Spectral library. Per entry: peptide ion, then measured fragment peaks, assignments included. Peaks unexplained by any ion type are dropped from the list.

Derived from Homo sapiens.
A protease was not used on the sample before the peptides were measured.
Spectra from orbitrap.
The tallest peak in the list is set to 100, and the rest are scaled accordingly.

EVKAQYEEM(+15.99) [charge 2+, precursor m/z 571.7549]
(166.053 100) "y1+"
(277.085 49) "y2-H2O+"
(295.096 22) "y2+"
(201.123 19) "a2+"
(84.081 17) "imm K-NH3"
(914.390 17) "y7+"
(102.055 16) "a1+"
(538.298 14) "b5-H2O+"
(406.128 14) "y3-H2O+"
(410.240 11) "b4-H2O+"
(701.362 10) "b6-H2O+"
(830.402 10) "b7-H2O+"
(587.201 9) "y4+"
(556.309 8) "b5+"
(136.076 8) "imm Y"
(293.113 7) "internal YE"
(428.250 7) "b4+"
(848.412 7) "b7+"
(84.045 7) "imm E-H2O"
(492.209 6) "internal AQYE"
(850.395 5) "y7-CH4SO+"
(491.261 5) "internal KAQY"
(422.156 5) "internal YEE"
(719.372 5) "b6+"
(363.166 5) "internal AQY"
(959.449 5) "b8-H2O+"
(229.118 4) "b2+"
(339.203 4) "b3-H2O+"
(977.458 4) "b8+"
(211.108 4) "b2-H2O+"
Reliability: 0.99